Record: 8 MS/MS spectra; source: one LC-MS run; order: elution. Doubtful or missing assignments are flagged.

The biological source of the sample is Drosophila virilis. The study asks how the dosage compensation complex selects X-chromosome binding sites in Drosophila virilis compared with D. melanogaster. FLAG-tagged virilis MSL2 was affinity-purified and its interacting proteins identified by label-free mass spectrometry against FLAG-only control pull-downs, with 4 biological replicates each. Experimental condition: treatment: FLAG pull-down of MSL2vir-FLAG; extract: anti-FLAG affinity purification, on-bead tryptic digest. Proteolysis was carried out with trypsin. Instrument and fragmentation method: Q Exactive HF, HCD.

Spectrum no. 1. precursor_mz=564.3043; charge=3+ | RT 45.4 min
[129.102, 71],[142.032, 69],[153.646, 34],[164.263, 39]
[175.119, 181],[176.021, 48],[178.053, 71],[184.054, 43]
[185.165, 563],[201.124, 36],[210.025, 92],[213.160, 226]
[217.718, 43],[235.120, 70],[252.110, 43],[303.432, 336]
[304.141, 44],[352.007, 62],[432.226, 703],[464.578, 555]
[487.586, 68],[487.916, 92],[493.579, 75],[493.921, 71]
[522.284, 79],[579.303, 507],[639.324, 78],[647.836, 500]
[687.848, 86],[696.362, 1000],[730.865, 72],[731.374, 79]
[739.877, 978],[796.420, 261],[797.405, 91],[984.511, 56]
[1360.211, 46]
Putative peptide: VLSPHNNIEINRER
Certainty: very high, 99%
Calculated mass: 1689.8911 Da | Bonds covered: 7 of 13 | Protein match: Guanylate kinase-associated protein mars (Dvir\GJ19758, B4MCM0) | Observed mass: 1689.891 Da | Stretches of unproven order: N7-E13
Fragment annotation: 175.119 (y1 +R), 522.284 (y8++), 579.303 (y9++ +N), 647.836 (y10++ +H), 696.362 (y11++ +P), 464.578 (y11+++), 739.877 (y12++ +S), 796.420 (y13++ +L), 213.160 (b2 +VL), 639.324 (y10-NH3++), 687.848 (y11-NH3++), 730.865 (y12-H2O++), 185.165 (a2), 201.124 (internal LS), 235.120 (internal PH), 252.110 (internal HN)

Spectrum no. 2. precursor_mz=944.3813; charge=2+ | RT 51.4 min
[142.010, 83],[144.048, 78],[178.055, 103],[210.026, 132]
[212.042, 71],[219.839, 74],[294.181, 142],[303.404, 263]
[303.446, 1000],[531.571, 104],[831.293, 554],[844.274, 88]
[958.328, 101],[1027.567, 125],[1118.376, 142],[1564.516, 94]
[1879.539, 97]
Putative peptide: LLPSC(cam)AQC(cam)NDC(cam)C(cam)DFK
Certainty: high, 90%
Calculated mass: 1886.7420 Da | Bonds covered: 5 of 14 | Observed mass: 1886.748 Da | Stretches of unproven order: S4-Q7, N9-D13, F14-K15
Fragment annotation: 294.181 (y2 +FK), 958.328 (y7), 1118.376 (y8 +C(cam)), 1564.516 (y12), 831.293 (y13++ +P)

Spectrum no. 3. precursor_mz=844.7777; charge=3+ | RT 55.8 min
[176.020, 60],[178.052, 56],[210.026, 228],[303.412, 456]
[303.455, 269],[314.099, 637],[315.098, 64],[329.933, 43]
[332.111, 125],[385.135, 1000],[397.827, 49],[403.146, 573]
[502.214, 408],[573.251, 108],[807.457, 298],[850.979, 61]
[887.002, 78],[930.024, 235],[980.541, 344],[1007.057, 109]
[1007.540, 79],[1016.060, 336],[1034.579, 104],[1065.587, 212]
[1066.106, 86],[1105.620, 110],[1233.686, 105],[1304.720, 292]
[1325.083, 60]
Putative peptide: (ac)-SDSAVATSASPVIAQAASGEKKVSTK
Certainty: high, 90%
Calculated mass: 2531.3079 Da | Bonds covered: 11 of 25 | Observed mass: 2531.311 Da | Stretches of unproven order: S1-S3, S8-A9, P11-I13, A17-K26
Fragment annotation: 1034.579 (y10), 1105.620 (y11 +A), 1233.686 (y12 +Q), 1304.720 (y13 +A), 807.457 (y16++ +PVI), 850.979 (y17++ +S), 930.024 (y19++ +SA), 980.541 (y20++ +T), 1016.060 (y21++ +A), 1065.587 (y22++ +V), 332.111 (b3 +(ac)-SDS), 403.146 (b4 +A), 502.214 (b5 +V), 573.251 (b6 +A), 1007.057 (y21-H2O++), 1007.540 (y21-NH3++), 314.099 (b3-H2O), 385.135 (b4-H2O)

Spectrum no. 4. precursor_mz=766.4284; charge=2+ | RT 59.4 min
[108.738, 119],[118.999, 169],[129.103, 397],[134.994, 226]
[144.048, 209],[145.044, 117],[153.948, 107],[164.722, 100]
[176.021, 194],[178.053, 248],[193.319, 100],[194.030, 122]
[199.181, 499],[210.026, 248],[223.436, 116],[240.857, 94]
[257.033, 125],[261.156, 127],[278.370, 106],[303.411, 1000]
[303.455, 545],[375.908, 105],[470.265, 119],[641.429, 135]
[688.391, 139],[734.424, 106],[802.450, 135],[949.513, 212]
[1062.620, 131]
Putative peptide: LLQDLFNGKELNK
Certainty: high, 90%
Calculated mass: 1530.8406 Da | Bonds covered: 5 of 12 | Protein match: Heat shock 70 kDa protein cognate 4 (Dvir\GJ23202, B4LZZ9) | Observed mass: 1530.842 Da | Stretches of unproven order: L1-D4, G8-L11, N12-K13
Fragment annotation: 261.156 (y2 +NK), 688.391 (y6), 802.450 (y7 +N), 949.513 (y8 +F), 470.265 (b4), 129.103 (y1-H2O), 199.181 (a2)

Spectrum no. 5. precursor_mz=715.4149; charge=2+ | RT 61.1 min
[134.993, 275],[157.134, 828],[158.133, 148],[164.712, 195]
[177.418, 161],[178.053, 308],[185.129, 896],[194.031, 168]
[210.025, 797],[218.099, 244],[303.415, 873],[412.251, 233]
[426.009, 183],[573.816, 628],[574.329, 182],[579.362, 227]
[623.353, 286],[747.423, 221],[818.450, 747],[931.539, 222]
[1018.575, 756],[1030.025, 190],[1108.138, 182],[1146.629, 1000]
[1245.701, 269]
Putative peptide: AIVGASLAEIMAKR
Certainty: high, 90%
Calculated mass: 1428.8123 Da | Bonds covered: 6 of 13 | Protein match: Large ribosomal subunit protein eL24 (Dvir\GJ18129, B4M8I6) | Observed mass: 1428.815 Da | Stretches of unproven order: A1-I2, G4-A5, E9-R14
Fragment annotation: 747.423 (y6), 818.450 (y7 +A), 931.539 (y8 +L), 1018.575 (y9 +S), 1146.629 (y11 +GA), 573.816 (y11++), 1245.701 (y12 +V), 623.353 (y12++), 185.129 (b2 +AI), 412.251 (b5 +VGA), 157.134 (a2)

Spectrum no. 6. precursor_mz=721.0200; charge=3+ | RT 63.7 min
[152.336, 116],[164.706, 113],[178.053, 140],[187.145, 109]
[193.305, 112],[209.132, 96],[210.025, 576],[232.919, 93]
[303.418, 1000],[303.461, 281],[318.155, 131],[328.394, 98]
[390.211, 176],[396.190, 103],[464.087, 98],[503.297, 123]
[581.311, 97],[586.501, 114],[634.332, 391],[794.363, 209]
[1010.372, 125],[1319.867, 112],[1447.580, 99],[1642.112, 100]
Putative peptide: ITDYIKFDSGNLC(cam)MITGGR
Certainty: low, 60%
Observed mass: 2160.038 Da
Fragment annotation: 390.211 (y4), 503.297 (y5 +I), 634.332 (y6 +M), 794.363 (y7 +C(cam)), 187.145 (a2)

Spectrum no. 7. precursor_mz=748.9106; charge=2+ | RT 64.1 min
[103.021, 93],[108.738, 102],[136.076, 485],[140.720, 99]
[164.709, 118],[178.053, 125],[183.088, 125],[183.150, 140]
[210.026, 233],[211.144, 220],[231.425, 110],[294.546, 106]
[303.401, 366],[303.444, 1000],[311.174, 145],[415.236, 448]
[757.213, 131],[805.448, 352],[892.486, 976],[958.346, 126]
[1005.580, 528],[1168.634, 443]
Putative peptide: QSIYLSPFVTVSR
Certainty: high, 90%
Calculated mass: 1495.8035 Da | Bonds covered: 4 of 12 | Protein match: Guanylate kinase-associated protein mars (Dvir\GJ19758, B4MCM0) | Observed mass: 1495.807 Da | Stretches of unproven order: Q1-I3, P7-R13
Fragment annotation: 805.448 (y7), 892.486 (y8 +S), 1005.580 (y9 +L), 1168.634 (y10 +Y), 311.174 (b3-H2O), 136.076 (Imm-Y)

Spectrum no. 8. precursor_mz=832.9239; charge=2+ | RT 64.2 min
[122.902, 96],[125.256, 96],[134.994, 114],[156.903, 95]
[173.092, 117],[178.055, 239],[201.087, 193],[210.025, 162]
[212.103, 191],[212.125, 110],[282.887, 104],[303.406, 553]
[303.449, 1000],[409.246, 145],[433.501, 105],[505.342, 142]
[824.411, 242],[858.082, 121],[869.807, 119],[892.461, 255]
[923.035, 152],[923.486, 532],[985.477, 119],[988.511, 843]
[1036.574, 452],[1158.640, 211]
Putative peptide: AEAEDILVASAADYVK
Certainty: high, 90%
Calculated mass: 1663.8305 Da | Bonds covered: 5 of 15 | Protein match: Exosome complex exonuclease RRP44 (Dvir\GJ23805, B4LXN5) | Observed mass: 1663.833 Da | Stretches of unproven order: A1-E2, A3-I6, A9-D13, Y14-K16
Fragment annotation: 409.246 (y3 +YVK), 824.411 (y8), 923.486 (y9 +V), 1036.574 (y10 +L), 201.087 (b2 +AE), 173.092 (a2)